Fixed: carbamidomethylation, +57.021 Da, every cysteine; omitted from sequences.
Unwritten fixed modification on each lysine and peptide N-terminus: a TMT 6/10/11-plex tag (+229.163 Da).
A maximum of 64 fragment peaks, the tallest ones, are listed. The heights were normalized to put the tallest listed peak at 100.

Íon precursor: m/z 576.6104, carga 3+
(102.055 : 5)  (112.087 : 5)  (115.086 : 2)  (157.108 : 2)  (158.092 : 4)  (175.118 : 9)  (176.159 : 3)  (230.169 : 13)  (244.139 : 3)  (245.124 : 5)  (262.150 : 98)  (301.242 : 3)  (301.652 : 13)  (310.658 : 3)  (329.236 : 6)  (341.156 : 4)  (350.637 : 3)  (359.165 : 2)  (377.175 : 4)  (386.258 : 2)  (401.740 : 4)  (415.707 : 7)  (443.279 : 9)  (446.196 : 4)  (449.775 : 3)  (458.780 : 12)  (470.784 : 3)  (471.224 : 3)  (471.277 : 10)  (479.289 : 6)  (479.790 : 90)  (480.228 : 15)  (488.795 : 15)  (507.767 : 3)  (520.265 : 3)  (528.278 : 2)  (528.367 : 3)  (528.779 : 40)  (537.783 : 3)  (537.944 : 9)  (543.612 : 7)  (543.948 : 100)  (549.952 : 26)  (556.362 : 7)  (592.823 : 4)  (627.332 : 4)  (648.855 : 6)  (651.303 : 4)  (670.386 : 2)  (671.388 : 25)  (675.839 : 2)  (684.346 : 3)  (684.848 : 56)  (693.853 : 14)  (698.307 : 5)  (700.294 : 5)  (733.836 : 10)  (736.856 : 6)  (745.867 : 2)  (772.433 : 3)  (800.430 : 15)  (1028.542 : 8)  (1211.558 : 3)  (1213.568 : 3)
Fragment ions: [(543.948, "prec-H3PO4 3+"), (262.150, "y2"), (684.848, "b11-H3PO4 2+"), (671.388, "b5"), (480.228, "y8-H3PO4 2+"), (800.430, "b6"), (301.652, "y5-H3PO4 2+"), (230.169, "intact tag"), (733.836, "b11 2+"), (175.118, "y1"), (443.279, "b3"), (1028.542, "b8"), (556.362, "b4"), (415.707, "y7-H3PO4 2+"), (329.236, "b1"), (700.294, "y12 2+"), (102.055, "immonium E"), (112.087, "immonium R-NH3"), (245.124, "y2-NH3"), (592.823, "b9 2+"), (158.092, "y1-NH3"), (651.303, "y12-H3PO4 2+"), (377.175, "y3"), (446.196, "y4-H3PO4"), (627.332, "b10-H3PO4 2+"), (350.637, "y5 2+"), (244.139, "y2-H2O"), (772.433, "a6"), (301.242, "a1"), (528.367, "a4"), (157.108, "y1-H2O"), (386.258, "b2"), (359.165, "y3-H2O")]
Candidate peptides:
- VGGLDEIDRS(+79.97)DSR (99%)
Calculated monoisotopic mass: 1726.8090 Da | Precursor mass error: +0.2 ppm | Explained intensity: 60% | Backbone bonds with an ion: 11 of 12 | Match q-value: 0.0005 | Measured neutral mass: 1726.809 Da

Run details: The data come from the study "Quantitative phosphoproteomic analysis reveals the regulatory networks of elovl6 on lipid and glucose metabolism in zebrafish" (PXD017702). Species sampled: Danio rerio. Sample details: material: liver; extract: IMAC phosphopeptide enrichment; tmt mix: wild type and elovl6 knockout livers. Peptides were produced with trypsin as the protease. Run on Q Exactive Plus, fragmented with HCD.